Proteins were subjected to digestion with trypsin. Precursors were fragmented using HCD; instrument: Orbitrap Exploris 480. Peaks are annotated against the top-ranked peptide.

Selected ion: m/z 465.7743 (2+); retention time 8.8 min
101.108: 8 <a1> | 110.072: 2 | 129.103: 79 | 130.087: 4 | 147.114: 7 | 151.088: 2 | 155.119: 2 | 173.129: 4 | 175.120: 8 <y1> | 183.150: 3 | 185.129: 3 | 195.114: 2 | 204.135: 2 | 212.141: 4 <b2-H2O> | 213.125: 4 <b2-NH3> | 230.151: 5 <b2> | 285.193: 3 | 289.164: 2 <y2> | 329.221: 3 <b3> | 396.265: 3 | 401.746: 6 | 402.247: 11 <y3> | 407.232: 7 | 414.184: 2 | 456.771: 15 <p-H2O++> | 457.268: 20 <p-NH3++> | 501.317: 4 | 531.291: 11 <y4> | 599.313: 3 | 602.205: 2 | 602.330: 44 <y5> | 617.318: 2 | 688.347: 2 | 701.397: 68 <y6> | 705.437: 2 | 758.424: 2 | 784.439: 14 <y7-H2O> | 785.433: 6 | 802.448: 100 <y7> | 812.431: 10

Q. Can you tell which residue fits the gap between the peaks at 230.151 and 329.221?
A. They sit 99.070 apart, and that matches valine (V) (residue mass 99.068).

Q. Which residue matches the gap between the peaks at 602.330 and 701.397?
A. The residue mass of valine (V) is 99.068, which matches the gap of 99.067.

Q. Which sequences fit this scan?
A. {"KTVAEINR": "secure"}

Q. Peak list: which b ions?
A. b2 and b3.